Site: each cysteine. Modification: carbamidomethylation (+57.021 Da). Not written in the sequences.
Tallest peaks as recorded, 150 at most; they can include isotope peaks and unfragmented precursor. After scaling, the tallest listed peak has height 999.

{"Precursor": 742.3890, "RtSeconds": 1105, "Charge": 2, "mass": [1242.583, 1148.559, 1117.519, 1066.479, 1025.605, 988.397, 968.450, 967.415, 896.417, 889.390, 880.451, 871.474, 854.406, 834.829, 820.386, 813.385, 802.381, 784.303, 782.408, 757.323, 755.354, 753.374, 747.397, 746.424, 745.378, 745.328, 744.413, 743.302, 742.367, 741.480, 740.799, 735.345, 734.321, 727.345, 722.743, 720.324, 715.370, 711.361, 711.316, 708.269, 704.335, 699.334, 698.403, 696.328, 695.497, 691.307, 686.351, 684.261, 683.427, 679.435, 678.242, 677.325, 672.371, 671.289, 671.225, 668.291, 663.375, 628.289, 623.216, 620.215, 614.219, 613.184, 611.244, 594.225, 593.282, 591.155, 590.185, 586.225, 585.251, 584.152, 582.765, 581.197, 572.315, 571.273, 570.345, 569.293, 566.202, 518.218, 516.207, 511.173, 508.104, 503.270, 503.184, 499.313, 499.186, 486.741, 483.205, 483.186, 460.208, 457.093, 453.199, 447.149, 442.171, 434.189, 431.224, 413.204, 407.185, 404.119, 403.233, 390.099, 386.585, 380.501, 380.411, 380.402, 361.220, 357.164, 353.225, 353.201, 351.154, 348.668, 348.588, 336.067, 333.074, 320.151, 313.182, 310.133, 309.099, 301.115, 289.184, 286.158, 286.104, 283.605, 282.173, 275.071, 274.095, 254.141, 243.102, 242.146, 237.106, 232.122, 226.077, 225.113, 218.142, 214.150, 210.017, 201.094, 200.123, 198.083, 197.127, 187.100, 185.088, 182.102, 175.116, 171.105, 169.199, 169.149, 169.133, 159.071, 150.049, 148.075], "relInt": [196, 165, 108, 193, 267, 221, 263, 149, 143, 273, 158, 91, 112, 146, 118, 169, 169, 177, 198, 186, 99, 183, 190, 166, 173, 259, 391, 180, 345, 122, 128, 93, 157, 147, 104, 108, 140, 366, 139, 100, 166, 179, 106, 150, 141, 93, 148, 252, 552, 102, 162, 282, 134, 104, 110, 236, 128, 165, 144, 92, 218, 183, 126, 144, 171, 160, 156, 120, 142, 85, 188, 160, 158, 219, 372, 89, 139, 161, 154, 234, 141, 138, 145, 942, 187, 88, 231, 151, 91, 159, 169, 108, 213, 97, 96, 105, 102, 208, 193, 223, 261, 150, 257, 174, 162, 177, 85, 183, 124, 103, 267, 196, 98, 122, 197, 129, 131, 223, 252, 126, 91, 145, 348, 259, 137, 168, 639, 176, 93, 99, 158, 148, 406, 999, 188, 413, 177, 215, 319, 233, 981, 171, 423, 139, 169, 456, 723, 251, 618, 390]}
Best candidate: QLGCGDAVLAPIAAK
P(correct): 99%
Chemical formula: C64H110N18O20S; Theoretical neutral mass: 1482.7864 Da; Matched intensity: 24%; Bonds covered: 9 of 14
Matched peaks: 214.150 = a2; 218.142 = y2; 225.113 = b2-17; 242.146 = b2; 275.071 = int. GCG; 282.173 = int. LAP; 289.184 = y3; 333.074 = int. CGD; 390.099 = int. GCGD; 404.119 = int. CGDA; 442.171 = b4-17; 499.186 = b5-17; 499.313 = y5; 516.207 = b5; 570.345 = y6; 593.282 = y12(2+); 614.219 = b6-17; 683.427 = y7; 684.261 = b7-18; 784.303 = b8-17; 896.417 = b9-18; 967.415 = b10-18; 968.450 = b10-17; 1025.605 = y11; 1242.583 = y13

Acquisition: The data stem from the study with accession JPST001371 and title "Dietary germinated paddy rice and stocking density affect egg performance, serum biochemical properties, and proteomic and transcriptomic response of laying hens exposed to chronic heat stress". The sample analysed here came from Gallus gallus. Sample details: strain: Hy-line Brown; material: serum; heat stress: chronic cyclic 27-35 °C; method: nanoLC-MS/MS Q-TOF positive mode. The protein sample was treated with trypsin for digestion.